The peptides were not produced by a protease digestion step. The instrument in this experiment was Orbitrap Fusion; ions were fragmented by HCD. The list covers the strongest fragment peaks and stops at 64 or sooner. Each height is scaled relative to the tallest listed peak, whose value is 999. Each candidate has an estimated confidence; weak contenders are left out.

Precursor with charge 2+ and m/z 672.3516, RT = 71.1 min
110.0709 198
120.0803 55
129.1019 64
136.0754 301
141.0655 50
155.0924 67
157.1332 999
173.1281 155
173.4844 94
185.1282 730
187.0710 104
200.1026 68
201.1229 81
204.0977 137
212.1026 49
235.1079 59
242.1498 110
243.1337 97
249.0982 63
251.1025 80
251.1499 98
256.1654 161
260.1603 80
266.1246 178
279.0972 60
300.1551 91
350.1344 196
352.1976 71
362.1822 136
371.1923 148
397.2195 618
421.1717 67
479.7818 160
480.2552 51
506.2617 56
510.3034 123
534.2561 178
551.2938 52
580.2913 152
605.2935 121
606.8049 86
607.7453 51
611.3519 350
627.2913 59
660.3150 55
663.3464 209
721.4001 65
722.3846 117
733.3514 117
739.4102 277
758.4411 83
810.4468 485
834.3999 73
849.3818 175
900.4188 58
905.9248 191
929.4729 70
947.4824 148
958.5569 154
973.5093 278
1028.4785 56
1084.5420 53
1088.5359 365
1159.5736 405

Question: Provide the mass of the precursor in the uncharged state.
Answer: The calculation (m/z − 1.00728) × 2 returns 1342.689 Da.

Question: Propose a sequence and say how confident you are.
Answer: ALADYAQTIHQL (near certain, 99%)

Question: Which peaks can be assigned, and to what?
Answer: H immonium at 110.0709, Y immonium at 136.0754, a2 at 157.1332, b2 at 185.1282, int AD at 187.0710, int AQ at 200.1026, int YA at 235.1079, y2-H2O at 242.1498, y2-NH3 at 243.1337, int DY-CO at 251.1025, int IH at 251.1499, b3 at 256.1654, y2 at 260.1603, int HQ at 266.1246, int DY at 279.0972, int LAD at 300.1551, int ADY at 350.1344, int TIH at 352.1976, b4 at 371.1923, y3 at 397.2195, int ADYA at 421.1717, int QTIH at 480.2552, a5 at 506.2617, y4 at 510.3034, b5 at 534.2561, y10++ at 580.2913, b6 at 605.2935, b11++ at 606.8049, y5 at 611.3519, precursor-H2O++ at 663.3464, y6-H2O at 721.4001, y6-NH3 at 722.3846, b7 at 733.3514, y6 at 739.4102, y7 at 810.4468, b8 at 834.3999, b9-H2O at 929.4729, b9 at 947.4824, y8 at 973.5093, b10 at 1084.5420, y9 at 1088.5359, y10 at 1159.5736

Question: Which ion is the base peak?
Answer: The ion at m/z 157.1332 is a2, corresponding to the first 2 residues (AL), charge 1+, minus CO.